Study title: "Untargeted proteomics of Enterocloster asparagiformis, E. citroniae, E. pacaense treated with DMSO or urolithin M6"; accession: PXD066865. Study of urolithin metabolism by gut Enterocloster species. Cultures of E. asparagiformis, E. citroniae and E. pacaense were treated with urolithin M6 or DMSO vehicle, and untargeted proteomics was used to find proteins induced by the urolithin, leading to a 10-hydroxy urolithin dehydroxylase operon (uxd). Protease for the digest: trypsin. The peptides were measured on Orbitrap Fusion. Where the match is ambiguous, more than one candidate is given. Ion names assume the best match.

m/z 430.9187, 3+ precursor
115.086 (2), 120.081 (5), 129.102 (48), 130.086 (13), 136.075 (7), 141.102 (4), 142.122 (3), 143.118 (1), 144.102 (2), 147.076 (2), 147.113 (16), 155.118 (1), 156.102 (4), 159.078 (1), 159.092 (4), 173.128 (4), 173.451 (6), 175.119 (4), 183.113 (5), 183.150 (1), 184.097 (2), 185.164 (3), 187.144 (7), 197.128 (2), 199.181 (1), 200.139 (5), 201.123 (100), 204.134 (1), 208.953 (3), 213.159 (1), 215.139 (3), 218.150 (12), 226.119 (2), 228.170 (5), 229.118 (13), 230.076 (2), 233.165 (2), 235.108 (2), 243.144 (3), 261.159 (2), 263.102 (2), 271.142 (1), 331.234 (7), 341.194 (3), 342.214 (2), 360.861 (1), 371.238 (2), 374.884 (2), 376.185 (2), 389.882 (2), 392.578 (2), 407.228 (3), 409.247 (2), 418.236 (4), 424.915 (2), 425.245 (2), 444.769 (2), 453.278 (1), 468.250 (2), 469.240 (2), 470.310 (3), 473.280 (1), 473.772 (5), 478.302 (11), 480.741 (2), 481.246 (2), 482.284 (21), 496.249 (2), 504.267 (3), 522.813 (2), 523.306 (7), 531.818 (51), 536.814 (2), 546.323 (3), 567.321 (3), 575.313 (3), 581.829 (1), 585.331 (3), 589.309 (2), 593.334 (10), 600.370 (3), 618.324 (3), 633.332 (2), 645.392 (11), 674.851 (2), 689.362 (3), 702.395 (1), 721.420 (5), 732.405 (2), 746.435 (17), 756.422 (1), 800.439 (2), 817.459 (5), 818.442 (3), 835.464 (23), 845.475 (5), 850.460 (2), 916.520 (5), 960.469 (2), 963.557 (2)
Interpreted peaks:
* 147.113 = y1
* 218.150 = y2
* 331.234 = y3
* 478.302 = y4
* 593.334 = y5
* 721.420 = y6
* 835.464 = y7
* 418.236 = y7++
* 963.557 = y8
* 482.284 = y8++
* 531.818 = y9++
* 392.578 = y10+++
* 229.118 = b2
* 407.228 = b7++
* 129.102 = y1-H2O
* 130.086 = y1-NH3
* 200.139 = y2-H2O
* 575.313 = y5-H2O
* 817.459 = y7-H2O
* 818.442 = y7-NH3
* 473.280 = y8-H2O++
* 473.772 = y8-NH3++
* 522.813 = y9-H2O++
* 523.306 = y9-NH3++
* 201.123 = a2
* 424.915 = prec-H2O+++
* 425.245 = prec-NH3+++
* 185.164 = int. IV-CO
* 213.159 = int. IV
* 228.170 = int. VK
* 233.165 = int. FL-CO
* 235.108 = int. DF-CO
* 243.144 = int. KN
* 261.159 = int. FL
* 263.102 = int. DF
* 342.214 = int. VKN
* 371.238 = int. KNK
* 376.185 = int. DFL
* 470.310 = int. VKNK
* 120.081 = immonium F
Proposed peptide: DIVKNKDFLAK (99%)
Elemental formula: C59H99N15O17
Intensity explained: 70%
Bonds covered: 10 of 10